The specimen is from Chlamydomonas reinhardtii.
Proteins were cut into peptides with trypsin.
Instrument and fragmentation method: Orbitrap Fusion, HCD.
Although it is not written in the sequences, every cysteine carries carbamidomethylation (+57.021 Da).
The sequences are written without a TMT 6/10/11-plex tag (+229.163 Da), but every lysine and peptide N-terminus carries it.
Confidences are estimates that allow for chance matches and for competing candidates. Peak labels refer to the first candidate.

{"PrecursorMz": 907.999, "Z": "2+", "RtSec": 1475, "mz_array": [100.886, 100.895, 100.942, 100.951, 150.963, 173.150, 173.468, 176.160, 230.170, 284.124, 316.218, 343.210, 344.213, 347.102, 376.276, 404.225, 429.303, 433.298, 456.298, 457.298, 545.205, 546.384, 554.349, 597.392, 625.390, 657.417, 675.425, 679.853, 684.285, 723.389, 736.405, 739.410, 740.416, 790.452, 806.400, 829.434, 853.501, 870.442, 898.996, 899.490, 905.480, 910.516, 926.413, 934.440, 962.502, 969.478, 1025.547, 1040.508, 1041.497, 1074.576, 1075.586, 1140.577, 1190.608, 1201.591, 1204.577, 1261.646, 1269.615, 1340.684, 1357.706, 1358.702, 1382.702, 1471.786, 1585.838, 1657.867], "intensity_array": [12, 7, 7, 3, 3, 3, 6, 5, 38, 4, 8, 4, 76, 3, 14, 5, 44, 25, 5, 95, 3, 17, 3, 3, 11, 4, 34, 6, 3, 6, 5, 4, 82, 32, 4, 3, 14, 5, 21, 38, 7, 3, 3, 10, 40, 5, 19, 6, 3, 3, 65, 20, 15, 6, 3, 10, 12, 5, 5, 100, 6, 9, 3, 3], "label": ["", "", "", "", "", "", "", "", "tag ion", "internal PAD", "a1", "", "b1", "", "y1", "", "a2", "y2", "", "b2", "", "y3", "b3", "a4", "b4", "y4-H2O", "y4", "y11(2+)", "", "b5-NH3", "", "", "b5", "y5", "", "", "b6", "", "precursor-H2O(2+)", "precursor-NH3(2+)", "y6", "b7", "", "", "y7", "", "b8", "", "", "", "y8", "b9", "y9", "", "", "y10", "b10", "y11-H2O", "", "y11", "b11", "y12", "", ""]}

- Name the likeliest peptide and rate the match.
  NLPADIGDDELGK
Match confidence: firm
Not ruled out: none

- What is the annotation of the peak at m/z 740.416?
  m/z 740.416 is due to b5, that is, the first 5 residues (NLPAD), charge 1+.

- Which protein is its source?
  Polyadenylate-binding protein (CHLRE_01g039300v5, A0A2K3E7A5), residues 209 to 221; it is shared, with other genes numbering 1.